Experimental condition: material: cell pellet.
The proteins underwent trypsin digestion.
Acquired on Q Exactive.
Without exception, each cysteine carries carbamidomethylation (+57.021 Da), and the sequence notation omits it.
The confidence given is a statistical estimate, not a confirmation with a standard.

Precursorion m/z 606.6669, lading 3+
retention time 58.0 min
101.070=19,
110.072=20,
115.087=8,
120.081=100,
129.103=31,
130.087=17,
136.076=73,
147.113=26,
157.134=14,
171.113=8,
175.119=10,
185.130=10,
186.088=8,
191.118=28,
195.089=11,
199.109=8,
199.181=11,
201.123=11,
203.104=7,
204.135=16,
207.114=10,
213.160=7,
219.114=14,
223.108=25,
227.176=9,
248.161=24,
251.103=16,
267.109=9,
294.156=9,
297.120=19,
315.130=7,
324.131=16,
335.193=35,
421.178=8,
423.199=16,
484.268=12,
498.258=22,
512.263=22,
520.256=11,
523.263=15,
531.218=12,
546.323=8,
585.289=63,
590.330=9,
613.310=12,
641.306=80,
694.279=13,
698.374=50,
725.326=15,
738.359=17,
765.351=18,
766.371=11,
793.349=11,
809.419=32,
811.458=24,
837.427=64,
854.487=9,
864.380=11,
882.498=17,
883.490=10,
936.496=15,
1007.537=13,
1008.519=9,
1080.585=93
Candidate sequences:
  AFVGHEPVVALLSYSTK [99%]
Modifications: none | Formula: C85H132N20O24 | Monoisotopic mass: 1816.9723 Da | Error: +3.6 ppm | Cleavages seen: 13 of 16 | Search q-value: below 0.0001 | Protein match: Phosphate acetyltransferase (HMPREF9195_00377, A0AA87NUD3) | Protein positions: 198-214 | Measured neutral mass: 1816.979 Da
Fragment matches: 110.07 imm(H) | 120.08 imm(F) | 129.10 y1-H2O | 130.09 y1-NH3 | 136.08 imm(Y) | 147.11 y1 | 157.13 internal AL-CO | 171.11 internal VA | 185.13 internal AL | 191.12 a2 | 195.09 internal GH | 199.18 internal LL-CO | 201.12 internal LS | 219.11 b2 | 223.11 internal SY-CO | 227.18 internal LL | 248.16 y2 | 251.10 internal SY | 267.11 internal HE | 294.16 internal VGH | 324.13 internal GHE | 335.19 y3 | 423.20 internal VGHE | 484.27 a5 | 498.26 y4 | 512.26 b5 | 585.29 y5 | 613.31 a6 | 641.31 b6 | 698.37 y6 | 738.36 b7 | 811.46 y7 | 837.43 b8 | 882.50 y8 | 936.50 b9 | 1007.54 b10
Further peaks fit a co-eluting peptide: DSGRDYVAQFEASALGK, 3+, precursor 605.30. Ions: 204.14 y2 | 531.22 b5 | 546.32 y6 | 694.28 b6 | 793.35 b7